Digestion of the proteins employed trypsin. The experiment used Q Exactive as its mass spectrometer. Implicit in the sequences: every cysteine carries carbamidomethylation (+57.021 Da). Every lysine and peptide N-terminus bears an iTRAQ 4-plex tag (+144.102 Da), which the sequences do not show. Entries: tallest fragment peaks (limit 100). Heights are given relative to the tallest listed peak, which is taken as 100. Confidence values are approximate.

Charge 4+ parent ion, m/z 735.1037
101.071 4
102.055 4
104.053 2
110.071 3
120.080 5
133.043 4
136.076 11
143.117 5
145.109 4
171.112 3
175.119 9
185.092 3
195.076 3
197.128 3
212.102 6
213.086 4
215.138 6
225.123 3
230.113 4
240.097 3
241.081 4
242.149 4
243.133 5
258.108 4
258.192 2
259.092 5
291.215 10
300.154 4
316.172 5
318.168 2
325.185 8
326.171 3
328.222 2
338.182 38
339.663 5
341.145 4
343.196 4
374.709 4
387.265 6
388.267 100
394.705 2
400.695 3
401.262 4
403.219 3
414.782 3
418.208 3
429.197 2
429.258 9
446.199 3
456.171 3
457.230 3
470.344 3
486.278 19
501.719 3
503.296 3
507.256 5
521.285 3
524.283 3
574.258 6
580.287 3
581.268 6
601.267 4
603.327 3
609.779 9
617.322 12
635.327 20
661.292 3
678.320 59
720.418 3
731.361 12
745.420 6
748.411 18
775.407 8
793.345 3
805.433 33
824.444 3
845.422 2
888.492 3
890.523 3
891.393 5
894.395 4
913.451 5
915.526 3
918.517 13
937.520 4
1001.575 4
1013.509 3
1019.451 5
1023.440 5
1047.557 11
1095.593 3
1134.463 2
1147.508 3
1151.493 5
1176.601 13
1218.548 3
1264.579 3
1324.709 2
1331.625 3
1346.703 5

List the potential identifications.
#1 GNLGMNCQQALQTLIQETDPGADYR [0.99]

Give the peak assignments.
101.071,imm Q
102.055,imm E
104.053,imm M
133.043,imm C(cam)
136.076,imm Y
145.109,cleaved tag
175.119,y1
316.172,b2
325.185,int LQT-18
328.222,int TLI
338.182,y2
339.663,y6(2+)
341.145,int DPGA
343.196,int LQT
401.262,a3
429.258,b3
486.278,b4
581.268,y5
617.322,b5
661.292,y6-17
678.320,y6
731.361,b6
793.345,y7
891.393,b7
894.395,y8
1019.451,b8
1023.440,y9
1134.463,y10-17
1147.508,b9
1151.493,y10
1218.548,b10
1264.579,y11
1331.625,b11

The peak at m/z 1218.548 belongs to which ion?
Peak at m/z 1218.548, assigned b10: the first 10 residues (GNLGMNCQQA), charge 1+.

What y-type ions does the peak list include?
y1, y2, y5, y6, y7, y8, y9, y10 and y11.